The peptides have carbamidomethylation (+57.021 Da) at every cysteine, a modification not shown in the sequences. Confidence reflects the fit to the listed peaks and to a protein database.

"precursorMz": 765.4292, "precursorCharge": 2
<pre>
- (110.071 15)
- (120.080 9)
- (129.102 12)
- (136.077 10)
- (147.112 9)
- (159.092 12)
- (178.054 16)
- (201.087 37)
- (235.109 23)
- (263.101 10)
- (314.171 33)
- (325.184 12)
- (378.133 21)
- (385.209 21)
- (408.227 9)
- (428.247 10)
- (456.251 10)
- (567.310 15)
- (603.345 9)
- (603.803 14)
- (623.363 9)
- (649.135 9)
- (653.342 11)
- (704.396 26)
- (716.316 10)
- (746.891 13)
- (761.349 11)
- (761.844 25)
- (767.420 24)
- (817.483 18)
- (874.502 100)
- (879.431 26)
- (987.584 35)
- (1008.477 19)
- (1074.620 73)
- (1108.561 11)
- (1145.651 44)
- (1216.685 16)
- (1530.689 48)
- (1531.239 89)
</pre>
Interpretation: AELAASLGLTQTQVK
Probability: 0.99
Could also be: none
Explained intensity: 49%
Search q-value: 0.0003
Measured neutral mass: 1528.844 Da
Fragment annotation:
- 129.102: y1-H2O
- 147.112: y1
- 201.087: b2
- 314.171: b3
- 385.209: b4
- 428.247: a5
- 456.251: b5
- 603.345: y5
- 704.396: y6
- 817.483: y7
- 874.502: y8
- 987.584: y9
- 1074.620: y10
- 1145.651: y11
- 1216.685: y12

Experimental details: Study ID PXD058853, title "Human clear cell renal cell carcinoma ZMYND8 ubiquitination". The origin of the sample is Homo sapiens. Sample details: strain: HEK293T; material: cell lysate immunoprecipitate; genotype: overexpression of tagged ZMYND8, ubiquitin and SPOP. Proteins were proteolysed with trypsin. Mass spectrometer: LTQ Orbitrap Elite. Multiply charged fragments may be listed at their singly charged m/z, since the data were charge-deconvoluted.